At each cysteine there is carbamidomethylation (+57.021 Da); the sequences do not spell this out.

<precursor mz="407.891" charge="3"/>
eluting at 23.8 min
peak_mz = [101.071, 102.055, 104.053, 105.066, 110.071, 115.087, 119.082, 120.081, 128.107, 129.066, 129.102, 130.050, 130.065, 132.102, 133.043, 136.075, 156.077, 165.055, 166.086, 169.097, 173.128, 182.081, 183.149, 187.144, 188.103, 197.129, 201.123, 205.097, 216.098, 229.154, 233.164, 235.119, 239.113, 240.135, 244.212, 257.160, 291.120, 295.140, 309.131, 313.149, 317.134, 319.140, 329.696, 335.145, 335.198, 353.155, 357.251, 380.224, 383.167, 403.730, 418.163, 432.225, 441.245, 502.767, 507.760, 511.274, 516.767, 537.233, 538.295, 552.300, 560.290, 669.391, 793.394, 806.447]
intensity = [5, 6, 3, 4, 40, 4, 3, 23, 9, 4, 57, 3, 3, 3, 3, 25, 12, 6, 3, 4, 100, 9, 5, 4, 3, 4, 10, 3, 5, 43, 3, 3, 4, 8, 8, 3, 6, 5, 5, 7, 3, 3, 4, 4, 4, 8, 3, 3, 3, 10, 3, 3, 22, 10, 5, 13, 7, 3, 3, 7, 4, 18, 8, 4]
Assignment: SINTHPSQKPL
Match probability: 99%
PTMs: none; Elemental formula: C53H88N16O17; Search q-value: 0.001; Protein: Complement C3 (C3, P01024); Residues: 410-420; Precursor neutral mass: 1220.651 Da
Annotated peaks: 101.071 (Q immonium); 110.071 (H immonium); 132.102 (y1); 173.128 (a2); 188.103 (internal NT-CO); 201.123 (b2); 216.098 (internal NT); 229.154 (y2); 235.119 (internal HP); 239.113 (internal TH); 257.160 (internal QK); 295.140 (internal PSQ-H2O); 313.149 (internal PSQ); 335.145 (internal NTH-H2O); 335.198 (y6++); 353.155 (internal NTH); 357.251 (y3); 403.730 (y7++); 441.245 (internal PSQK); 511.274 (y9++); 538.295 (internal PSQKP); 669.391 (y6); 806.447 (y7)

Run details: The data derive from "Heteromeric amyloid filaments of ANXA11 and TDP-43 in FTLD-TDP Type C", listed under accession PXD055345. The sample material stems from Homo sapiens. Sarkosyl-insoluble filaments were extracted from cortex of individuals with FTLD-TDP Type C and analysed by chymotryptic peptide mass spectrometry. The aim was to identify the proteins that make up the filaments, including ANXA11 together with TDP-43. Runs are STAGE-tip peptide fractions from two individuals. Conditions of this sample: material: prefrontal cortex, sarkosyl-insoluble filament extract; clinical group: FTLD-TDP type C; extract: sarkosyl-insoluble, chymotrypsin digest; fraction: 2. The digesting enzyme was chymotrypsin. Instrument: Q Exactive Plus, HCD.